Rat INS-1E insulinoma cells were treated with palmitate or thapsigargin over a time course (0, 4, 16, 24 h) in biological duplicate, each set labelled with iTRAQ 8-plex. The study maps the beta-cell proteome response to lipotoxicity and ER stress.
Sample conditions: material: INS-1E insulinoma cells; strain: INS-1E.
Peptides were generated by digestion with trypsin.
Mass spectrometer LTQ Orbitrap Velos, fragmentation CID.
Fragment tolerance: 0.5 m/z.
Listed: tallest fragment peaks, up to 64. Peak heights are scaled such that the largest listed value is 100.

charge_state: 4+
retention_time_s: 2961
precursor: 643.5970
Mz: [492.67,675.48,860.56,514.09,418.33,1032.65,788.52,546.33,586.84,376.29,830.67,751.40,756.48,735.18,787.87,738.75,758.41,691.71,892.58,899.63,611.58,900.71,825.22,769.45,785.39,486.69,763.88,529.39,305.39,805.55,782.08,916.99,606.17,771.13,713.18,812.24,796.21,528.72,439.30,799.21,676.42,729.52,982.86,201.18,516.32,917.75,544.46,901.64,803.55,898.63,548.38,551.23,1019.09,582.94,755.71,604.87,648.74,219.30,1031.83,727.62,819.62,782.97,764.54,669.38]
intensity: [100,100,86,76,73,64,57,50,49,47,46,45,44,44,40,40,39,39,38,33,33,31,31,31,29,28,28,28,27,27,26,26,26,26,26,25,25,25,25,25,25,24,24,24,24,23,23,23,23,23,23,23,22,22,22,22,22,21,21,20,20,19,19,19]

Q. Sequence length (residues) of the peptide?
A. It has 16 residues.

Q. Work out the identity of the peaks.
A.
y3 376.29
y7^2+ 604.87
y10^3+ 514.09
y12^2+ 892.58
b1 418.33
b2 546.33
b3 675.48
b4 788.52
b6 1032.65
b10^2+ 898.63
b2-NH3 529.39
b3 isotope 676.42

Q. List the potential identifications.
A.
1) (itraq8)-IQELEDM(ox)LAK(itraq8)ERDNSR - 99%

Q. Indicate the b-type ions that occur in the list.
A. b1, b2, b3, b4, b6 and b10.

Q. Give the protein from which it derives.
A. Lamin-B1 (Lmnb1, P70615, Rattus norvegicus), residues 321 to 336 (not unique: other genes encoding it, 1).

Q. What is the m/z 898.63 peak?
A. m/z 898.63: b10^2+, the first 10 residues (IQELEDMLAK), charge 2+.